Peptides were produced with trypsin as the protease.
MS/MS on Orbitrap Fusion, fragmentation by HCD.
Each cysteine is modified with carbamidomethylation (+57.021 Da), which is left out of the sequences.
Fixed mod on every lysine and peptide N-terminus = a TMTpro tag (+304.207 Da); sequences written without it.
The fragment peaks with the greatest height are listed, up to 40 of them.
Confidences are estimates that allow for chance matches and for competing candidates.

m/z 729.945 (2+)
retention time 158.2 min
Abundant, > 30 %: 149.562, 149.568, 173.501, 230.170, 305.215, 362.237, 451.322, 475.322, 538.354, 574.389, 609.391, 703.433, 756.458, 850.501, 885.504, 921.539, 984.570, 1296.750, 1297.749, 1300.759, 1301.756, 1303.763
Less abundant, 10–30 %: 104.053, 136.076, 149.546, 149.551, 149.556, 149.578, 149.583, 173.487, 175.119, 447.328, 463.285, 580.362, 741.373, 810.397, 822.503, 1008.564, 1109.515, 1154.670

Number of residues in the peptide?
Peptide length = 8 residues.

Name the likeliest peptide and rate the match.
GIVEFASK
Match confidence: 99%

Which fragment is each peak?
{"451.322": "y1", "538.354": "y2", "609.391": "y3", "756.458": "y4", "885.504": "y5", "984.570": "y6", "362.237": "b1", "475.322": "b2", "574.389": "b3", "703.433": "b4", "850.501": "b5", "921.539": "b6", "1008.564": "b7", "447.328": "a2", "822.503": "a5", "305.215": "whole tag"}

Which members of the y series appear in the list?
y1, y2, y3, y4, y5 and y6.